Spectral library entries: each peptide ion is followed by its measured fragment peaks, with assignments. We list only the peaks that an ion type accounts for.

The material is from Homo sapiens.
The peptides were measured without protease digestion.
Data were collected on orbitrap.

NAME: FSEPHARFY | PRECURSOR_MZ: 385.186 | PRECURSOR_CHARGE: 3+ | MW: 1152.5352
mass/charge	I	ion
84.045	1	imm E-H2O
102.055	1	imm E
110.072	4	imm H
120.081	100	imm F
136.076	6	imm Y
182.082	1	y1
189.087	11	internal SE-CO
207.113	1	a2
207.125	1	internal PH-CO
217.081	4	internal SE
235.119	7	internal PH
556.286	21	y4
693.345	48	y5
790.399	69	y6
901.432	5	y7-H2O
1006.473	4	y8
1153.545	10	precursor
//
Estimated confidence: 0.99

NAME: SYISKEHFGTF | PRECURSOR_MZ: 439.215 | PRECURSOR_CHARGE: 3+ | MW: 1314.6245
mass/charge	I	ion
110.072	4	imm H
120.081	99	imm F
136.076	31	imm Y
159.076	3	internal GT
166.086	31	y1
173.128	4	internal IS-CO
201.123	3	internal IS
205.097	2	internal FG
216.134	2	internal SK
223.107	100	a2
251.103	19	b2
267.107	2	internal EH
267.135	1	y2
285.133	2	internal HF
306.145	3	y3-H2O
364.184	1	b3
414.177	1	internal EHF
467.723	2	y8-H2O^2
476.728	6	y8^2
482.234	4	internal SKEH
533.271	2	y9^2
608.281	4	y5
737.322	2	y6
845.407	2	b7
865.416	5	y7
934.439	5	y8-H2O
952.449	12	y8
//
Estimated confidence: 0.99

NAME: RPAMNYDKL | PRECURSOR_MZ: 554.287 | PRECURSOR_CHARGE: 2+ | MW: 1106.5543
mass/charge	I	ion
84.081	32	imm K-NH3
86.097	19	imm L/I
88.040	1	imm D
101.108	2	imm K
112.087	3	imm R-NH3
132.101	3	y1
136.075	31	imm Y
243.169	2	y2-NH3
254.159	1	b2
260.197	14	y2
325.196	2	b3
375.224	2	y3
428.239	1	a4
456.236	7	b4
488.739	1	b8^2
545.777	3	precursor-NH3^2
570.282	20	b5
705.349	24	a6
733.338	16	b6
830.356	2	b7-H2O
831.346	11	b7-NH3
848.370	100	b7
976.462	5	b8
1107.564	51	precursor
//
Estimated confidence: 0.99

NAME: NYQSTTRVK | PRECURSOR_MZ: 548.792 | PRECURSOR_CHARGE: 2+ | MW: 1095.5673
mass/charge	I	ion
84.044	7	imm Q-NH3
84.081	8	imm K-NH3
101.071	18	imm Q
129.102	9	y1-H2O
136.076	32	imm Y
147.112	3	y1
250.118	79	a2
278.113	18	b2
389.145	3	b3-NH3
401.234	6	y7-H2O^2
401.726	14	y7-NH3^2
406.171	9	b3
503.330	7	y4
604.378	15	y5
691.408	100	y6
801.451	4	y7-H2O
819.466	93	y7
982.526	16	y8
//
Estimated confidence: 0.99